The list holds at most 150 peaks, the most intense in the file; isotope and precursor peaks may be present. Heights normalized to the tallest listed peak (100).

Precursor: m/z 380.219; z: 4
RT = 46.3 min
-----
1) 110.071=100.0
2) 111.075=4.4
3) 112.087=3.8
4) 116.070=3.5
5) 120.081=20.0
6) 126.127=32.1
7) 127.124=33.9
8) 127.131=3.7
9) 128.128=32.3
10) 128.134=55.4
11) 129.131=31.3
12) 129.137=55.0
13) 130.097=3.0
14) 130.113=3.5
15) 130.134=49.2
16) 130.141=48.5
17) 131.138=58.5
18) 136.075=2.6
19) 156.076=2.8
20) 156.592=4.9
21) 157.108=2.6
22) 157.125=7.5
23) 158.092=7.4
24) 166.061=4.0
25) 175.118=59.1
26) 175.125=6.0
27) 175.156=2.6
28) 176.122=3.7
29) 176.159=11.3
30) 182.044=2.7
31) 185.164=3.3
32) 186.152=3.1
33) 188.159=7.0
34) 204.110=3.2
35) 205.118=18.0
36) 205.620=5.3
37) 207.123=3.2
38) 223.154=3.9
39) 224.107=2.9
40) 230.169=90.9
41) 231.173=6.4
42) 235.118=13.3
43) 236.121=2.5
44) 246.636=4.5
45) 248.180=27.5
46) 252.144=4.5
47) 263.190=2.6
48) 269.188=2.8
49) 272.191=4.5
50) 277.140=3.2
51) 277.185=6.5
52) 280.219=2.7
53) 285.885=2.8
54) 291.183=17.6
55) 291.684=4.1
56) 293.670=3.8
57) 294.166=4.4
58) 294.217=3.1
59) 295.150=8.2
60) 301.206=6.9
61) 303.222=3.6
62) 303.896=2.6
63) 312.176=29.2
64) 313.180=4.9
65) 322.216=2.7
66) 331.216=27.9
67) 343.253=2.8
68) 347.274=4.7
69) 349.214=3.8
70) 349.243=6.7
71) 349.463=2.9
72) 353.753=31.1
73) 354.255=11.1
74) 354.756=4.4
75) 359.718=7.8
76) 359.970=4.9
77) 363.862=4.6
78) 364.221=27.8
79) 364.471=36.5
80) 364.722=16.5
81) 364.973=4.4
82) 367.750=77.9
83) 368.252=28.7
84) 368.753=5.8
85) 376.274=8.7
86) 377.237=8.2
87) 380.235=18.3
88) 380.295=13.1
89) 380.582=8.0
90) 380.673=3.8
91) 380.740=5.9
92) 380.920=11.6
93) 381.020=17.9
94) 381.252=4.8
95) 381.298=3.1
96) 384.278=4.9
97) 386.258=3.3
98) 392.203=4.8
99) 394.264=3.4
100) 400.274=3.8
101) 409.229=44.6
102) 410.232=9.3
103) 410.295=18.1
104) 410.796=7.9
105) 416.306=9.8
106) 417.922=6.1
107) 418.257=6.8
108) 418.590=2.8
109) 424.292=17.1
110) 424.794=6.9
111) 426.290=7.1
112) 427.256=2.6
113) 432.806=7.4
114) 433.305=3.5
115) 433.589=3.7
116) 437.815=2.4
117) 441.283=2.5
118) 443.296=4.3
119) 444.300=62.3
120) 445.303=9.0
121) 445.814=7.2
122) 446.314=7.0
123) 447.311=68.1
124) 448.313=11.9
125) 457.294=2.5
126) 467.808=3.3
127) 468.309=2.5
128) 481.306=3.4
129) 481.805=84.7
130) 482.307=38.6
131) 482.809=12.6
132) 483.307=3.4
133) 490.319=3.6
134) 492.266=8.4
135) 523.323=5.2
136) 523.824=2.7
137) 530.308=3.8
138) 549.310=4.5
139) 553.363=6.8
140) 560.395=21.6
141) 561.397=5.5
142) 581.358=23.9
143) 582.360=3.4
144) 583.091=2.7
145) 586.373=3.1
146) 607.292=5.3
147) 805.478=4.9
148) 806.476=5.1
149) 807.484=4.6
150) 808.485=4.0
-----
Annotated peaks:
110.071 immonium H
230.169 cleaved tag
481.805 b4^2
367.750 b2^2
175.118 y1
131.138 reporter ion
128.134 reporter ion
129.137 reporter ion
130.134 reporter ion
130.141 reporter ion
409.229 y3
482.307 b4^2 13C
364.471 precursor-64^4 13C
127.124 reporter ion
128.128 reporter ion
126.127 reporter ion
129.131 reporter ion
312.176 y2
368.252 b2^2 13C
364.221 precursor-64^4
120.081 immonium F
205.118 y3^2
424.292 b3^2
364.722 precursor-64^4 13C2
482.809 b4^2 13C2
410.232 y3 13C
492.266 y4-64
295.150 y2-17
377.237 b1
158.092 y1-17
424.794 b3^2 13C
349.243 a1
231.173 cleaved tag 13C
368.753 b2^2 13C2
205.620 y3^2 13C
607.292 y5-64
313.180 y2 13C
156.592 y2^2
392.203 y3-17
111.075 immonium H 13C
364.973 precursor-64^4 13C3
294.166 y2-18
112.087 immonium R-17
176.122 y1 13C
127.131 reporter ion
483.307 b4^2 13C3
586.373 K(tmt)ID internal
157.108 y1-18
Possible identities:
  (tmt)-FK(tmt)IDM(ox)PHR (prob. 99%)
Mods: a TMT 6/10/11-plex tag on the N-terminus, a TMT 6/10/11-plex tag on K2 and oxidation on M5
Calculated mass: 1516.8590 Da
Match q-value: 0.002
Protein match: Protein kinase C theta type (Prkcq, Q02111)
Location: 226-233
Taxon: Mus musculus
Neutral mass: 1516.847 Da
Residues whose order the peaks leave open: none

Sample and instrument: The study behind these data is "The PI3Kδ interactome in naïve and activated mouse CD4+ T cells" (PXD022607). Origin (species): Mus musculus. For digestion, trypsin was used. Instrument: Q Exactive Plus; fragmentation: HCD.